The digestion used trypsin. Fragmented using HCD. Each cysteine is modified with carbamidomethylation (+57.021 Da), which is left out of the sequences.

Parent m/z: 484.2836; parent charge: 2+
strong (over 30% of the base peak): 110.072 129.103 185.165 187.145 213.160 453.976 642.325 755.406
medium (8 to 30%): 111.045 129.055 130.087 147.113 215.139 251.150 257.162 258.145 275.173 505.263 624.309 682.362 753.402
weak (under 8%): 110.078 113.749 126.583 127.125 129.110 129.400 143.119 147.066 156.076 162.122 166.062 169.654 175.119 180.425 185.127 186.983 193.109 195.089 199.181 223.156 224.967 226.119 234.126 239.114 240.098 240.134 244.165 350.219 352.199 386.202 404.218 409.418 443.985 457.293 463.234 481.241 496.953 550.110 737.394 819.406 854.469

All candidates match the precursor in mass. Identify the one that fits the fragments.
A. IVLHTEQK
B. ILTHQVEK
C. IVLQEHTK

Candidate A: IVLHTEQK. Compare the matched b and y ions: 8 for A, 2 for B and 5 for C.

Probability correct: 99%
What each peak is: 110.072 imm. H; 129.103 y1-18; 130.087 y1-17; 147.113 y1; 185.165 a2; 213.160 b2; 223.156 internal-LH-28; 239.114 internal-HT; 251.150 internal-LH; 257.162 y2-18; 258.145 y2-17; 275.173 y2; 350.219 internal-VLH; 352.199 internal-LHT; 386.202 y3-18; 404.218 y3; 481.241 internal-LHTE; 505.263 y4; 624.309 y5-18; 642.325 y5; 737.394 y6-18; 755.406 y6; 854.469 y7